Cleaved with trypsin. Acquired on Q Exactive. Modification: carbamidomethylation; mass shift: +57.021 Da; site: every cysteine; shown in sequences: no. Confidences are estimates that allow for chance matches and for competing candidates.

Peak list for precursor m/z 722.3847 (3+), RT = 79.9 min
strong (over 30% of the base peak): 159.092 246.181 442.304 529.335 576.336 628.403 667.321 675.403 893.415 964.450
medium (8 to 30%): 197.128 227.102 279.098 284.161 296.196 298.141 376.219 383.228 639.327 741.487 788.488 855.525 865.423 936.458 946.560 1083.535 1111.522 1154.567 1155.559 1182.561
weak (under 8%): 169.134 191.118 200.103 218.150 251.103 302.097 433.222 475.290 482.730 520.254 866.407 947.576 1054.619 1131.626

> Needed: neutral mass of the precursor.
Neutral mass: 2164.132 Da; formula: (m/z − 1.00728) × 3.

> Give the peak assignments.
y2	246.181
y4	442.304
y5	529.335
y6	628.403
y7	741.487
y8	855.525
y10	1054.619
b3	433.222
b4	520.254
b5	667.321
b7	893.415
b8	964.450
b8²⁺	482.730
b9	1111.522
b10	1182.561
a5	639.327
a7	865.423
a8	936.458
a10	1154.567
PV-CO internal	169.134
PV internal	197.128
AQ internal	200.103
PE internal	227.102
VSP internal	284.161
PVV internal	296.196
PEA internal	298.141
VSPV internal	383.228

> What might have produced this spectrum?
RFESFPEAFAQNLVSPVVK (0.99)

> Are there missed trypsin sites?
1 in total, after R1.